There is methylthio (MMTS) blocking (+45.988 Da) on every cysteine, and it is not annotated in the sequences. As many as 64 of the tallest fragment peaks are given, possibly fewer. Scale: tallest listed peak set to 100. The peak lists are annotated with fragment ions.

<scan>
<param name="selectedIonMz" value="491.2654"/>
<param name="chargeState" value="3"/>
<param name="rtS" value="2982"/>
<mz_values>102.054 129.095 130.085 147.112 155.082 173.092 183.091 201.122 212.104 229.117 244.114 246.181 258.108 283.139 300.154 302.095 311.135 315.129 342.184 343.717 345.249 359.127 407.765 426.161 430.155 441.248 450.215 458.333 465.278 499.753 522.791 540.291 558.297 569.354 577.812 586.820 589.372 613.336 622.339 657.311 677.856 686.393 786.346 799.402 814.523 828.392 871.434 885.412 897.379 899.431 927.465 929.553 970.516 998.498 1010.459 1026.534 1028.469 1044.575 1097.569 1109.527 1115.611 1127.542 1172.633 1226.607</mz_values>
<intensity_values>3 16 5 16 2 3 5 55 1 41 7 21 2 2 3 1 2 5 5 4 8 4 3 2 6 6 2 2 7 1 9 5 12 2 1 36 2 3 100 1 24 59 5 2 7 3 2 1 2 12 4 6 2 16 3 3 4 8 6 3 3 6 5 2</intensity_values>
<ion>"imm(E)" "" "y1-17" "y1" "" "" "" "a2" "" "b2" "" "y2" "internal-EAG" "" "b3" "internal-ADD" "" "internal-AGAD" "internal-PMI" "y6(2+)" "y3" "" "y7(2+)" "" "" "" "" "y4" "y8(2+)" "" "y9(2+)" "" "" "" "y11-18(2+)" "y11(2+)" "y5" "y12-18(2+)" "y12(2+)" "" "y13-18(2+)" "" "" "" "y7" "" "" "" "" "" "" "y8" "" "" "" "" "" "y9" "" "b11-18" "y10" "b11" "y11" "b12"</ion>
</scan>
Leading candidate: VEAGADDKPMIVVK
ID confidence: very strong
Could also be: none
Chemical formula: C64H110N16O21S; Calculated mass: 1470.7752 Da; Mass error: -0.6 ppm; Order not shown by the fragments: V1-E2

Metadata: Sample origin: Paramecium triaurelia. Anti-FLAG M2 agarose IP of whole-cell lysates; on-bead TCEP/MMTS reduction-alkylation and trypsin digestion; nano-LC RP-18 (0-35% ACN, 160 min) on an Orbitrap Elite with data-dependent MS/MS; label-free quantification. Proteins were cut into peptides with trypsin. Instrument: LTQ Orbitrap Elite.